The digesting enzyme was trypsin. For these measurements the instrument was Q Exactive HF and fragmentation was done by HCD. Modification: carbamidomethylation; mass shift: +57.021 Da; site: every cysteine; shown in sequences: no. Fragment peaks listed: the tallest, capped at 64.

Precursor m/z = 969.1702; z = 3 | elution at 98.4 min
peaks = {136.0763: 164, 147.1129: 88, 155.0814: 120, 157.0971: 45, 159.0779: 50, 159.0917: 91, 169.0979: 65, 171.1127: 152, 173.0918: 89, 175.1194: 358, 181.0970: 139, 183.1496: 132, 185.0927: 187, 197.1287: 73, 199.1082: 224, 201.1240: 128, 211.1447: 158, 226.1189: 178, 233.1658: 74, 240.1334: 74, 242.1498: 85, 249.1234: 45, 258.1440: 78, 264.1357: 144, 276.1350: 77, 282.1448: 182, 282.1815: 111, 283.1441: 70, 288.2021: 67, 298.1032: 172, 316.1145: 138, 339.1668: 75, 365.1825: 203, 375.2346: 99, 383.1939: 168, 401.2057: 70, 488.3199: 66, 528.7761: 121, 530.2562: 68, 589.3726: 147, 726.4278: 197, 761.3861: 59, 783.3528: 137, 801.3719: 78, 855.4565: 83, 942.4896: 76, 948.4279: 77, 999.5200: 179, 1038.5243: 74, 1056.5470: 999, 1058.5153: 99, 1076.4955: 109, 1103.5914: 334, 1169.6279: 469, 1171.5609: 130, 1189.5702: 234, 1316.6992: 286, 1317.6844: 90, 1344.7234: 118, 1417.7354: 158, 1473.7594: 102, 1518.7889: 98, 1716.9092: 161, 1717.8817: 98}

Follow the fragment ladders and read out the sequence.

The precursor has m/z 969.1702 and charge 3+, which gives a neutral mass of 2904.489 Da.

y ions read from the C-terminal end; the starting point is water plus a proton (19.018):
y1 175.1194: +156.1016 = R
y2 288.2021: +113.0827 = L/I
y3 375.2346: +87.0325 = S
y4 488.3199: +113.0853 = L/I
y5 589.3726: +101.0527 = T
y6 726.4278: +137.0552 = H
y7 855.4565: +129.0287 = E
y8 942.4896: +87.0331 = S
y9 999.5200: +57.0304 = G
y10 1056.5470: +57.0270 = G
y11 1169.6279: +113.0809 = L/I
y12 1316.6992: +147.0713 = F
y13 1417.7354: +101.0362 = T
y14 1518.7889: +101.0535 = T
y16 1716.9092: +198.1203 = possibly P + T, or V + V
The last y ion falls 1188.59 short of MH+, which corresponds to a gap that this step does not resolve

We read the b series from the N-terminus, starting from a proton (1.007):
b 316.1145: +315.1072 = possibly E + W
b 801.3719: +485.2574 = a gap that this step does not resolve
b 948.4279: +147.0560 = F
b 1076.4955: +128.0676 = Q
b 1189.5702: +113.0747 = L/I

So far the sequence reads [315.1072 Da][485.2574 Da]FQL[198.1203 Da]TTFLGGSEHTLSLR, with masses in place of the unread parts. Any L could be I.

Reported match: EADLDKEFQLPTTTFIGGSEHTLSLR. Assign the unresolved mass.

The gap of 315.1072 is EAD, calculated 315.107.
The gap of 485.2574 is LDKE, calculated 485.249.
The gap of 198.1203 is PT, calculated 198.100.
Its calculated mass is 2904.451 Da, and the precursor gives 2904.489.

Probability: 0.99
Peak labels:
| m/z | ion |
|---|---|
| 175.1194 | y1 |
| 288.2021 | y2 |
| 375.2346 | y3 |
| 488.3199 | y4 |
| 589.3726 | y5 |
| 726.4278 | y6 |
| 855.4565 | y7 |
| 942.4896 | y8 |
| 999.5200 | y9 |
| 1056.5470 | y10 |
| 528.7761 | y10++ |
| 1169.6279 | y11 |
| 1316.6992 | y12 |
| 1417.7354 | y13 |
| 1518.7889 | y14 |
| 1716.9092 | y16 |
| 316.1145 | b3 |
| 801.3719 | b7 |
| 948.4279 | b8 |
| 1076.4955 | b9 |
| 1189.5702 | b10 |
| 1038.5243 | y10-H2O |
| 298.1032 | b3-H2O |
| 783.3528 | b7-H2O |
| 1171.5609 | b10-H2O |
| 173.0918 | a2 |
| 171.1127 | internal IG |
| 181.0970 | internal PT-H2O |
| 183.1496 | internal LP-CO |
| 199.1082 | internal PT |
| 201.1240 | internal LS |
| 211.1447 | internal LP |
| 240.1334 | internal KE-H2O |
| 242.1498 | internal QL |
| 249.1234 | internal TF |
| 258.1440 | internal KE |
| 276.1350 | internal FQ |
| 401.2057 | internal PTTT |